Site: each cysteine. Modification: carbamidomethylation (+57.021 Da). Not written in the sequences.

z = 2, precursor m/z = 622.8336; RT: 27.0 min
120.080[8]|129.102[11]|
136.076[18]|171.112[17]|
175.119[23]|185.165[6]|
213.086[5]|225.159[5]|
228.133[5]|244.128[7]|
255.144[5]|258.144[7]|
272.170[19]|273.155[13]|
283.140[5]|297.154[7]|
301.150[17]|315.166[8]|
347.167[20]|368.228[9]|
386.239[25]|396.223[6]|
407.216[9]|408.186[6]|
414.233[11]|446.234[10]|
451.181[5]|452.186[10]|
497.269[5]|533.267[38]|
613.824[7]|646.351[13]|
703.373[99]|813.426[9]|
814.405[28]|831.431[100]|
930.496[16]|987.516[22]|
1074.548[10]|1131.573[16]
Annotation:
  171.112 b(2)
  175.119 y(1)
  228.133 int VQ
  244.128 int SGV
  258.144 b(3)
  297.154 b(4)-H2O
  301.150 int GSGV
  315.166 b(4)
  347.167 y(3)
  386.239 a(5)
  396.223 b(5)-H2O
  407.216 y(8)-H2O++
  414.233 b(5)
  446.234 y(4)
  533.267 y(5)
  613.824 precursor-H2O++
  646.351 y(6)
  703.373 y(7)
  813.426 y(8)-H2O
  814.405 y(8)-NH3
  831.431 y(8)
  930.496 y(9)
  987.516 y(10)
  1074.548 y(11)
  1131.573 y(12)
Candidate sequences:
* LGSGVQGLSVGDR	secure
Calculated monoisotopic mass: 1243.6521 Da; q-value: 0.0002; Stretches of unproven order: G11-D12

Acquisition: Enzyme used for proteolysis: trypsin. How were the ions fragmented? By HCD.